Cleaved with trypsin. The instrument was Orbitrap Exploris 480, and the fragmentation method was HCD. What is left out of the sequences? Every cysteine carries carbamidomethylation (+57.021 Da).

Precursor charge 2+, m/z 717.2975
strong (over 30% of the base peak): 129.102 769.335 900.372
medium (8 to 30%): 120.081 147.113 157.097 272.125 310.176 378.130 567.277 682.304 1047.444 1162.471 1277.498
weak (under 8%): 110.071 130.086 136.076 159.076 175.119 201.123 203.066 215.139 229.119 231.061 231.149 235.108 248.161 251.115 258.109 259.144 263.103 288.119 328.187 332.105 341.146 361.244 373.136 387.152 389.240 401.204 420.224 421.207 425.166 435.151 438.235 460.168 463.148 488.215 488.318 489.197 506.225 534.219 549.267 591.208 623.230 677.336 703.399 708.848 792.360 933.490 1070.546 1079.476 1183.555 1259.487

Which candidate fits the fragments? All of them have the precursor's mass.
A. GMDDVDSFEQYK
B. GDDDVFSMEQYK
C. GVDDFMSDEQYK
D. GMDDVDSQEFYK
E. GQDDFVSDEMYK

C
Totals of matched b and y ions: 4 for A, 4 for B, 14 for C, 2 for D and 2 for E.

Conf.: almost certain, 99%
Identified fragments: 129.102 a2 | 769.335 y6 | 900.372 y7 | 157.097 b2 | 120.081 imm. F | 1277.498 y10 | 1047.444 y8 | 567.277 y4 | 310.176 y2 | 147.113 y1 | 1162.471 y9 | 378.130 int(DDF) | 682.304 y5 | 272.125 b3 | 387.152 b4 | 438.235 y3 | 421.207 y3-NH3 | 231.061 int(DD) | 460.168 int(SDEQ) | 130.086 y1-NH3 | 549.267 y4-H2O | 136.076 imm. Y | 506.225 a5 | 420.224 y3-H2O | 235.108 int(DF-CO) | 203.066 int(SD) | 534.219 b5 | 373.136 int(DEQ) | 258.109 int(EQ) | 463.148 int(MSDE) | 263.103 int(DF) | 1259.487 y10-H2O
Probably co-isolated: TGEVVREELGM(ox)TEDQVLTK [z=3] - 159.076 b2 | 248.161 y2 | 288.119 b3 | 361.244 y3 | 703.399 y6 | 933.490 y8 | 1070.546 b10